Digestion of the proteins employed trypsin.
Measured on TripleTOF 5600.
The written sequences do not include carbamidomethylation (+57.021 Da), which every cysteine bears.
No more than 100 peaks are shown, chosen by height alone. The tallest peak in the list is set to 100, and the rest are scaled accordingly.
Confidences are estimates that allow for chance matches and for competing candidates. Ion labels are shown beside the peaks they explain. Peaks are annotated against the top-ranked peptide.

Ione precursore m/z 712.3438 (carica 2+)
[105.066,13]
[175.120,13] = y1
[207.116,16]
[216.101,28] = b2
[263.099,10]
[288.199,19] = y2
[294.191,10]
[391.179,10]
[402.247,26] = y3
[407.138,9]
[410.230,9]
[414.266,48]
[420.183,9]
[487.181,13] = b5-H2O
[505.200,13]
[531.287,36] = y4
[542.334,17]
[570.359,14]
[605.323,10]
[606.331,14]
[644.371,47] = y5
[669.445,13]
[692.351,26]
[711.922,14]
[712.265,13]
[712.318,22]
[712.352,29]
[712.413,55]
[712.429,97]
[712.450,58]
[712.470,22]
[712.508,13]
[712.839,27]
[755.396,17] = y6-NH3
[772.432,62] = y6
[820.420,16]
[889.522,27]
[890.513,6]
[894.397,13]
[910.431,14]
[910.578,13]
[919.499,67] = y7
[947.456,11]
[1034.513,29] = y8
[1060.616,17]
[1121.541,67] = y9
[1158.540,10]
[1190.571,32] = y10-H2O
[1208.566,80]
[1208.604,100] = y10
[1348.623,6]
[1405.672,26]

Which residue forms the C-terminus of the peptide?
Arginine (R)

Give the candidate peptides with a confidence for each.
SQSSDFQLENLR - near certain, 99%

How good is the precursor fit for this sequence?
Theory gives m/z 712.3442; the error is then -0.6 ppm.